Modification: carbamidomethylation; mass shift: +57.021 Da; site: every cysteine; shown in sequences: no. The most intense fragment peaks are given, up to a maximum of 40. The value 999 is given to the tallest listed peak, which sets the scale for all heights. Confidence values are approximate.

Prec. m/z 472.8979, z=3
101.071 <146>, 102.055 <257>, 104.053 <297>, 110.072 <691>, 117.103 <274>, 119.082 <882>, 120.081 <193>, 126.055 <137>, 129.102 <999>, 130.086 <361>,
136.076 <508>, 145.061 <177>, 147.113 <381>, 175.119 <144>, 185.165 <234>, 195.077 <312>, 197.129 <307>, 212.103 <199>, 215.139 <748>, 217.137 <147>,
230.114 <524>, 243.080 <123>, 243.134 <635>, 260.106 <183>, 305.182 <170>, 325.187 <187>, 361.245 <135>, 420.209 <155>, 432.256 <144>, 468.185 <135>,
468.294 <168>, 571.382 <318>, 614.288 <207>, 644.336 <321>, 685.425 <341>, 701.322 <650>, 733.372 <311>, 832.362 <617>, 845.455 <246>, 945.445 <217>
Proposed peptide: TQLEIMSGHDASK
ID confidence: 0.99
PTMs: none | Chemical formula: C58H97N17O22S | Mass error: +0.3 ppm | Share of listed intensity explained: 46% | Bond coverage: 8 of 12 | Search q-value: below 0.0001 | Protein's organism: Dicentrarchus labrax | Observed mass: 1415.672 Da | Order not fixed by the main ion series: T1-Q2, L3-E4, G8-H9, A11-S12
Peak annotations:
- 147.11: y1
- 305.18: y3
- 420.21: y4
- 614.29: y6
- 701.32: y7
- 832.36: y8
- 945.45: y9
- 230.11: b2
- 129.10: y1-H2O
- 130.09: y1-NH3
- 212.10: b2-H2O
- 325.19: b3-H2O
- 101.07: Q immonium
- 102.06: E immonium
- 104.05: M immonium
- 110.07: H immonium
Probably co-isolated: VCNPIITK (2+), giving b2 260.11, y3 361.25, y5 571.38, y6 685.43, y7 845.46

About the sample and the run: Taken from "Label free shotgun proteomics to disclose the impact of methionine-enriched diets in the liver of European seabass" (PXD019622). Species: Dicentrarchus labrax. Sample conditions: material: liver; time: 85 days of feeding. Protein cleavage by trypsin. Analysis was carried out on Q Exactive.